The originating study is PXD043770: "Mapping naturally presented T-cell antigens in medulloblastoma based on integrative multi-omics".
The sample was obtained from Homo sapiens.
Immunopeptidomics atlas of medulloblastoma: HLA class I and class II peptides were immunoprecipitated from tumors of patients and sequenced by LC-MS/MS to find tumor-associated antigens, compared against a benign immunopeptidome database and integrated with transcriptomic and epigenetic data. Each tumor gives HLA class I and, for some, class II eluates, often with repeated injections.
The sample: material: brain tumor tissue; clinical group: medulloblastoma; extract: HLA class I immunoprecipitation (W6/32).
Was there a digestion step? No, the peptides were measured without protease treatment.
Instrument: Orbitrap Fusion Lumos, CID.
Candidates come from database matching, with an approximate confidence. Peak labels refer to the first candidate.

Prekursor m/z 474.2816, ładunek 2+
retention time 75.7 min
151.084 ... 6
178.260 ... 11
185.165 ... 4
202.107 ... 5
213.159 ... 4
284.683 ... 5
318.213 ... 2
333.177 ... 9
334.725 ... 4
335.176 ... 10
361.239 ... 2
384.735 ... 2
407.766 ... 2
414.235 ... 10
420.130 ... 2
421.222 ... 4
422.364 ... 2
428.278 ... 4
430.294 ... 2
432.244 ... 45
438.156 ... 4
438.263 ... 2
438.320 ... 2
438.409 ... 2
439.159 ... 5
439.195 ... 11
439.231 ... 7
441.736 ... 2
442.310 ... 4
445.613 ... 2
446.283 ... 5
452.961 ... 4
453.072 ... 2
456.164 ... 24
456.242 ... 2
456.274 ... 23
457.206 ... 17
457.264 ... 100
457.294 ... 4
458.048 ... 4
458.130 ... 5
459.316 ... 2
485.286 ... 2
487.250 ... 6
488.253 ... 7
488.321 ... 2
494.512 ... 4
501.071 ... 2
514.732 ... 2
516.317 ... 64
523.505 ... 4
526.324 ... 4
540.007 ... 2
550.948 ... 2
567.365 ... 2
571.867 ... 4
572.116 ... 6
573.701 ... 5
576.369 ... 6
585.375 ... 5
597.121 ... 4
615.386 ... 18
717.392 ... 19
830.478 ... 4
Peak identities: 333.18 = y3, 432.24 = y4, 213.16 = b2, 516.32 = b5, 615.39 = b6, 830.48 = b8, 414.24 = y4-H2O, 717.39 = y7-H2O, 185.17 = a2, 488.32 = a5
Ranked matches: {"VLFGVVNTV": "firm, 98%"}
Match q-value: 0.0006
Protein match: Protein-cysteine N-palmitoyltransferase HHAT-like protein (HHATL, Q9HCP6)
Residues: 305-313
Taxon: Homo sapiens
Residues whose order the peaks leave open: V1-L2, F3-V5, N7-T8